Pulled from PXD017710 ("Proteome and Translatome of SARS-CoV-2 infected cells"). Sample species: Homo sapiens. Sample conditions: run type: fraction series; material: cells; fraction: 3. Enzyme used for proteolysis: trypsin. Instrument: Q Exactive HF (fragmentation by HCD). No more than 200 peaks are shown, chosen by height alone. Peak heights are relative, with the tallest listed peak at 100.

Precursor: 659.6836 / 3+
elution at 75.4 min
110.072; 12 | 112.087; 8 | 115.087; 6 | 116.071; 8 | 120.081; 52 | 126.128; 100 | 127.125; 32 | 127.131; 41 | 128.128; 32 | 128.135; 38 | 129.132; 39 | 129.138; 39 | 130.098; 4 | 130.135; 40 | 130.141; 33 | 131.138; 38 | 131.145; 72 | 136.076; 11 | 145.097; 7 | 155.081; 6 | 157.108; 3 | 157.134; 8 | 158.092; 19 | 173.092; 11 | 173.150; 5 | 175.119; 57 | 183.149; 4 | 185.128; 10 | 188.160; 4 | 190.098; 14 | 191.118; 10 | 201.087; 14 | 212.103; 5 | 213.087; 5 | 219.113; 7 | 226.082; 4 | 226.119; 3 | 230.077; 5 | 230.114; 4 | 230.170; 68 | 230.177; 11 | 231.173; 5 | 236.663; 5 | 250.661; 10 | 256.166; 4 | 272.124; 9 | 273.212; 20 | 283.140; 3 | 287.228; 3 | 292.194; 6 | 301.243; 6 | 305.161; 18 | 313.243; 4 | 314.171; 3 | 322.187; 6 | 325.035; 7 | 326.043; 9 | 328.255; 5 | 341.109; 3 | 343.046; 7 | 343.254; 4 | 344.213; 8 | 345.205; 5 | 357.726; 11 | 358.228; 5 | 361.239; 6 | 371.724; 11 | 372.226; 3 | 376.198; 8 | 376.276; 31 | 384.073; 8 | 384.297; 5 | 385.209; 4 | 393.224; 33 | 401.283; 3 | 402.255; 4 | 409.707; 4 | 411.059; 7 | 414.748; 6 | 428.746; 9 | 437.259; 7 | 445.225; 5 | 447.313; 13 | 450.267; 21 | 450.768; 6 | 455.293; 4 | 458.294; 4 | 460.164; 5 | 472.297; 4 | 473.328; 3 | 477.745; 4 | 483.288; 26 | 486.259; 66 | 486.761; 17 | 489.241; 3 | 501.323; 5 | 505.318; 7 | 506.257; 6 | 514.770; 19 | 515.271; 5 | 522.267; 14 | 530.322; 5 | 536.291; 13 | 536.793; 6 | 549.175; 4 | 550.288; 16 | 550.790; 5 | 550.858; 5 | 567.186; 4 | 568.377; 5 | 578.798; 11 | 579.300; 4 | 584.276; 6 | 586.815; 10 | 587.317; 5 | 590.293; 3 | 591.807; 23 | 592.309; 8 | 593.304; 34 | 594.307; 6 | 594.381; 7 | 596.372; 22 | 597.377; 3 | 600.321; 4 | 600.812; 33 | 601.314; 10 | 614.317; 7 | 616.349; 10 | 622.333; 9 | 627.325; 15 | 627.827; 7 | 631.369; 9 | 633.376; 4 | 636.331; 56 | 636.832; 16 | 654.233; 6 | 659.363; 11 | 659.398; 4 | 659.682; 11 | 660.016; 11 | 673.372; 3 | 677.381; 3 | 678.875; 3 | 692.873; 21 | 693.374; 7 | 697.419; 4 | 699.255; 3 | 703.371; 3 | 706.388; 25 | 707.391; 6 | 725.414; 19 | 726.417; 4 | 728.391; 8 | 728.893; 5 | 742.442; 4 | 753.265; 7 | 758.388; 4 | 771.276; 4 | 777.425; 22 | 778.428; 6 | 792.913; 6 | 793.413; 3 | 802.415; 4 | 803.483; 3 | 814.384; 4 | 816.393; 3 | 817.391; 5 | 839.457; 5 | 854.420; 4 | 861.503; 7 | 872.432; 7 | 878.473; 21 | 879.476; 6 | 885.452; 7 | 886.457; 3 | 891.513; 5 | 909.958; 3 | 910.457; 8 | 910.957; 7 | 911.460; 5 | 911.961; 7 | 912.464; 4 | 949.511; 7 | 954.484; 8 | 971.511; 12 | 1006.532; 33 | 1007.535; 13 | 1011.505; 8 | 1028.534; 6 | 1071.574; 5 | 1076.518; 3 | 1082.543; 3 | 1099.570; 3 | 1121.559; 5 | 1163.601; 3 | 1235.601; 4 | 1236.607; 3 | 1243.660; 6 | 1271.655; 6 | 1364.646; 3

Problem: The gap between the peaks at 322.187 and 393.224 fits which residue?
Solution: For a gap of 71.037, the match is alanine (A), with residue mass 71.037.

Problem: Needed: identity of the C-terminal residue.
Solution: The residue is arginine (R).

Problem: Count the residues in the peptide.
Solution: Residues: 16.

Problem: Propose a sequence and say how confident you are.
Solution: {"[TMT6plex]-NRLENDGATALAEAFR": "high"}

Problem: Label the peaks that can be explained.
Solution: 126.128 tag reporter | 131.145 tag reporter | 230.170 intact tag | 486.259 b6++ | 175.119 y1+ | 636.331 b10++ | 120.081 immonium F | 127.131 tag reporter | 130.135 tag reporter | 129.138 tag reporter | 129.132 tag reporter | 128.135 tag reporter | 131.138 tag reporter | 593.304 y5+ | 130.141 tag reporter | 1006.532 y10+ | 600.812 b9++ | 393.224 y3+ | 128.128 tag reporter | 127.125 tag reporter | 483.288 b2-NH3+ | 706.388 y6+ | 591.807 b9-H2O++ | 777.425 y7+ | 596.372 b3-NH3+ | 878.473 y8+ | 692.873 b11++ | 514.770 b7++ | 158.092 y1-NH3+ | 725.414 b4-NH3+ | 305.161 y2-NH3+ | 486.761 b6++ iso1 | 636.832 b10++ iso1 | 550.288 b8++ | 627.325 b10-H2O++ | 201.087 internal AE | 522.267 y4+ | 1007.535 y10+ iso1 | 971.511 b6+ | 173.092 internal AT | 371.724 b4++ | 660.016 precursor+++ iso1 | 659.682 precursor+++ | 191.118 internal AF-CO | 601.314 b9++ iso1 | 185.128 internal AL | 250.661 b2++ | 428.746 b5++ | 272.124 internal AEA | 157.134 internal AL-CO | 728.391 b12++ | 592.309 b9-H2O++ iso1 | 376.198 y3-NH3+ | 1011.505 b7-NH3+ | 344.213 b1+ | 954.484 b6-NH3+ | 112.087 immonium R-NH3 | 627.827 b10-H2O++ iso1 | 693.374 b11++ iso1 | 145.097 internal AT-CO | 949.511 y9+ | 219.113 internal AF | 322.187 y2+ | 707.391 y6+ iso1 | 1271.655 b10+ | 506.257 b7-NH3++ | 778.428 y7+ iso1 | 1243.660 a10+ | 155.081 internal AT-H2O | 1028.534 b7+ | 879.476 y8+ iso1 | 792.913 b13++ | 594.307 y5+ iso1 | 1071.574 a8+ | 550.790 b8++ iso1 | 212.103 internal GAT-H2O | 1121.559 y11+ | 515.271 b7++ iso1 | 230.077 internal ND | 839.457 b5-NH3+ | 728.893 b12++ iso1 | 231.173 intact tag iso1 | 742.442 b4+ | 477.745 b6-NH3++ | 1235.601 y12+ | 256.166 internal ALA | 230.114 internal GAT | 385.209 internal ALAE | 726.417 b4-NH3+ iso1 | 1099.570 b8+ | 372.226 b4++ iso1 | 597.377 b3-NH3+ iso1 | 1236.607 y12+ iso1 | 1364.646 y13+ | 793.413 b13++ iso1 | 314.171 internal LAE | 1082.543 b8-NH3+ | 157.108 y1-H2O+
Further peaks fit a co-eluting peptide: [TMT6plex]-IEDGNNFGVAVQEK[TMT6plex]/3 at m/z 660.03, with 376.276 y1+ | 472.297 b2+ | 505.318 y2+ | 633.376 y3+ | 758.388 b5+ | 803.483 y5+ | 872.432 b6+ | 1076.518 b8+